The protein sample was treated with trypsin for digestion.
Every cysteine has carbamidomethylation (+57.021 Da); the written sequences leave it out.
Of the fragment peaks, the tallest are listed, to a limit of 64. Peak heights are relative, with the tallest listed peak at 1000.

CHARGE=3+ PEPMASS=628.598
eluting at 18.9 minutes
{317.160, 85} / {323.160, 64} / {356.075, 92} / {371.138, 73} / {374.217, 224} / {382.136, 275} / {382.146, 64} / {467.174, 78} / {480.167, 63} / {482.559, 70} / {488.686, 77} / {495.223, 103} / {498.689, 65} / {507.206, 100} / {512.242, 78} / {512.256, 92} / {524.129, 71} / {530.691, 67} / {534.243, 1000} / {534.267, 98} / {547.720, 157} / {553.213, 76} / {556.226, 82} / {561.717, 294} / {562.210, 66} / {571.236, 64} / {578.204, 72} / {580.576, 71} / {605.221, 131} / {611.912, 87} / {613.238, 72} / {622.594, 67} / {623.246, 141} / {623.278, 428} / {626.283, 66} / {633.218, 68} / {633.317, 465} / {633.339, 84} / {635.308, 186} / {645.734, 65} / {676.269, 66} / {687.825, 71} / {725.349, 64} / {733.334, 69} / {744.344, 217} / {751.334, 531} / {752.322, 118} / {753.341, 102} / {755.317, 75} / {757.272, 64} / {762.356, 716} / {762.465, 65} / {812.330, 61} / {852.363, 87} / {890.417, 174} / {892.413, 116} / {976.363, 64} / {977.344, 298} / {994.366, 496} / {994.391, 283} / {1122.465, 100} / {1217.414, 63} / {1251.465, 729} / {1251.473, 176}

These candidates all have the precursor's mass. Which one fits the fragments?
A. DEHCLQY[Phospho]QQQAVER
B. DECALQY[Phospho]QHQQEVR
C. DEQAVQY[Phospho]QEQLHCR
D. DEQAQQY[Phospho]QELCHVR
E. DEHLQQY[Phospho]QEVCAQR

E = DEHLQQY[Phospho]QEVCAQR. Matches (b and y ions) = 1 for A, 0 for B, 0 for C, 0 for D and 13 for E.

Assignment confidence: 0.99
Fragment matches: y4 534.243; b9 1251.465; y6 762.356; b6 751.334; b7 994.366; y5 633.317; b5 623.278; b7-NH3 977.344; b8²⁺ 561.717; b3 382.136; y3 374.217; y6-H2O 744.344; y7 890.417; b4 495.223; y5²⁺ 317.160; b7-H2O²⁺ 488.686; LQQY[Phospho] internal 613.238; b6-H2O 733.334; parent-H2O³⁺ 622.594; b7-H2O 976.363